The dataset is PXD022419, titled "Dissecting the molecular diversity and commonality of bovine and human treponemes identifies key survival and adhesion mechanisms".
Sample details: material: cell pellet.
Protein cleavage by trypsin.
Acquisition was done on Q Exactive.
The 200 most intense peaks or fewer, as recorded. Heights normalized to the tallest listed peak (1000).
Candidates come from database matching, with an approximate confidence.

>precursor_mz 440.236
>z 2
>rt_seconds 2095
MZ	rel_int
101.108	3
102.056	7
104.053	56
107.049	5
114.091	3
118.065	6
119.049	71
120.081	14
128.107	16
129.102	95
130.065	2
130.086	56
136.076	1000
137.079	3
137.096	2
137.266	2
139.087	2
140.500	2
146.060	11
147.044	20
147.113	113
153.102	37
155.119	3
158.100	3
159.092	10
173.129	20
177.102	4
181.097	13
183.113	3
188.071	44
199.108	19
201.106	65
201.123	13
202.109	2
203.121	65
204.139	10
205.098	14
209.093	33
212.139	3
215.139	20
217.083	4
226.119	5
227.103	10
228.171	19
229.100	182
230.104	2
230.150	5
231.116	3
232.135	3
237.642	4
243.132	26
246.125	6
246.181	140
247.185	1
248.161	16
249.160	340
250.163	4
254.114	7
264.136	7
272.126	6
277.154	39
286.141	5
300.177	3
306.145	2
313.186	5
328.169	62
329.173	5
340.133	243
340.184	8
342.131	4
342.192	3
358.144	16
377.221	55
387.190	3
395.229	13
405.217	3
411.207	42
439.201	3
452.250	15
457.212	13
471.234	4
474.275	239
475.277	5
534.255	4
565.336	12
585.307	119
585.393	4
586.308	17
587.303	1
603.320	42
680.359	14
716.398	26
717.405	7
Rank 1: YIEPMVK
Probability: 99%
Elemental formula: C41H66N8O11S; Matched intensity: 86%; Backbone bonds with an ion: 6 of 6; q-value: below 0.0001; Order taken from the database: none
Annotation: 101.108 [immonium K], 102.056 [immonium E], 104.053 [immonium M], 129.102 [y(1)-H2O], 130.086 [y(1)-NH3], 136.076 [immonium Y], 137.079 [immonium Y 13C], 147.113 [y(1)], 199.108 [int(EP-CO)], 201.106 [int(PM-CO)], 202.109 [int(PM-CO) 13C], 203.121 [int(MV-CO)], 209.093 [int(EP-H2O)], 215.139 [int(IE-CO)], 227.103 [int(EP)], 228.171 [y(2)-H2O], 229.100 [int(PM)], 230.104 [int(PM) 13C], 231.116 [int(MV)], 237.642 [y(4)++], 243.132 [int(IE)], 246.181 [y(2)], 247.185 [y(2) 13C], 249.160 [a(2)], 250.163 [a(2) 13C], 277.154 [b(2)], 328.169 [int(PMV)], 329.173 [int(PMV) 13C], 340.133 [int(EPM-H2O)], 340.184 [int(IEP)], 358.144 [int(EPM)], 377.221 [y(3)], 457.212 [int(EPMV)], 474.275 [y(4)], 475.277 [y(4) 13C], 585.307 [y(5)-H2O], 586.308 [y(5)-H2O 13C], 603.320 [y(5)], 716.398 [y(6)], 717.405 [y(6) 13C]
Another precursor seems to contribute: VTDIGFTK (2+), giving 201.123 [b(2)], 248.161 [y(2)], 395.229 [y(3)], 452.250 [y(4)], 565.336 [y(5)], 680.359 [y(6)]